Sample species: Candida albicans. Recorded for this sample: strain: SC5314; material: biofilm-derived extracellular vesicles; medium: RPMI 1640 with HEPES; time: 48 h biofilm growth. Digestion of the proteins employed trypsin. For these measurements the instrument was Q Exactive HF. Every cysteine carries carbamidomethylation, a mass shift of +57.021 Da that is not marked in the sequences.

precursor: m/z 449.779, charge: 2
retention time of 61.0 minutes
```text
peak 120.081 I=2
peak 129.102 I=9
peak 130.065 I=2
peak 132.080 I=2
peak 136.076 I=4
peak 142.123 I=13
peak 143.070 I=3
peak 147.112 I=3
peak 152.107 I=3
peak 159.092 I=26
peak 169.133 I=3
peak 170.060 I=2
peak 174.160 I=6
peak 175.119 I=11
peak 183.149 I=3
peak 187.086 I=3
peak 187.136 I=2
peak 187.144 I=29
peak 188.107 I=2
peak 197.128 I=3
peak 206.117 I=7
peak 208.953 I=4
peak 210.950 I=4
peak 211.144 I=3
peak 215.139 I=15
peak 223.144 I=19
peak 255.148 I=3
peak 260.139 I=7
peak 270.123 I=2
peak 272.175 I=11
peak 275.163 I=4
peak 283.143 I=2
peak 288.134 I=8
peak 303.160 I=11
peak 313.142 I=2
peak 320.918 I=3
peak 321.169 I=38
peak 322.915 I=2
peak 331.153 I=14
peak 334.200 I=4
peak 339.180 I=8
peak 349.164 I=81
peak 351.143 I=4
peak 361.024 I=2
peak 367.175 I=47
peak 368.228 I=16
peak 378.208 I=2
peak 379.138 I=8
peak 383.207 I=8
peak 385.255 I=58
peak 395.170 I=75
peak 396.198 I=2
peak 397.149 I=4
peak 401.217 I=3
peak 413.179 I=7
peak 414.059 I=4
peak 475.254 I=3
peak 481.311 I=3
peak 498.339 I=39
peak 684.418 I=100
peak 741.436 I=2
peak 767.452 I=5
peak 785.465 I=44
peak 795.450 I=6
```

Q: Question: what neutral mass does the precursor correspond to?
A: Evaluating 2 × (m/z − 1.00728) gives 897.543 Da.

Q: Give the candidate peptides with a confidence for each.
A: ITWLPIR - 0.98

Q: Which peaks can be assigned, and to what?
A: 175.119 y1, 385.255 y3, 498.339 y4, 684.418 y5, 785.465 y6, 215.139 b2, 401.217 b3, 368.228 y3-NH3, 481.311 y4-NH3, 334.200 y5-NH3++, 767.452 y6-H2O, 197.128 b2-H2O, 383.207 b3-H2O, 187.144 a2, 183.149 internal LP-CO, 211.144 internal LP, 260.139 internal TW-CO, 270.123 internal TW-H2O, 288.134 internal TW, 159.092 Imm-W

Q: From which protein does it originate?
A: Vacuolar aspartic protease (APR1, P10977), residues 272 to 278.

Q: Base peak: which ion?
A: The peak at m/z 684.418 comes from y5, that is, the last 5 residues (WLPIR), charge 1+.

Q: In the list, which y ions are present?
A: y1, y3, y4, y5 and y6.